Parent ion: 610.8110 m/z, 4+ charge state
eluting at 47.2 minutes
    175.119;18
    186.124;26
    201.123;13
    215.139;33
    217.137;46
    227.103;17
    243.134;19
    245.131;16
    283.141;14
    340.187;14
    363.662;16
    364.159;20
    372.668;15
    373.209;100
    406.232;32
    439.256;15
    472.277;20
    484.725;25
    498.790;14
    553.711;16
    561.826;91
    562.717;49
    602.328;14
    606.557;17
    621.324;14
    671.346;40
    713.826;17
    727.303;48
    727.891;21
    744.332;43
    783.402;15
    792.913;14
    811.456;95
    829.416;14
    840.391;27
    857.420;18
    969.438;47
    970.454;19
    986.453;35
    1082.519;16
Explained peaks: 373.209 (y3 +PEK), 472.277 (y4 +V), 811.456 (y7 +PLE), 406.232 (y7^2+), 498.790 (y9^2+ +GK), 671.346 (y12^2+ +TED), 727.891 (y13^2+ +L), 744.332 (b6), 372.668 (b6^2+), 857.420 (b7 +I), 986.453 (b8 +E), 783.402 (y14-H2O^2+), 727.303 (b6-NH3), 363.662 (b6-H2O^2+), 840.391 (b7-NH3), 484.725 (b8-H2O^2+), 1082.519 (b9-NH3), 713.826 (b12-H2O^2+), 829.416 (a7), 606.557 (precursor-NH3^4+), 186.124 (int GK), 215.139 (int TI), 227.103 (int PE), 243.134 (int IE), 340.187 (int PLE), 439.256 (int PLEV)
Possible identities:
1) QDNRETIELTEDGKPLEVPEK, probability 90%
Matched intensity: 66%
Cleavages seen: 8 of 20
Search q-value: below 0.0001
Observed mass: 2439.215 Da

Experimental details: Sample organism: Mus musculus. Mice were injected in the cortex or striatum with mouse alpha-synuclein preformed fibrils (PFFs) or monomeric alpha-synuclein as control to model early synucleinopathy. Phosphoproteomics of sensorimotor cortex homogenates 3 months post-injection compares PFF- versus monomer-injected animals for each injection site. Proteolytic enzyme: trypsin. Spectra from Orbitrap Fusion Lumos, fragmentation method HCD.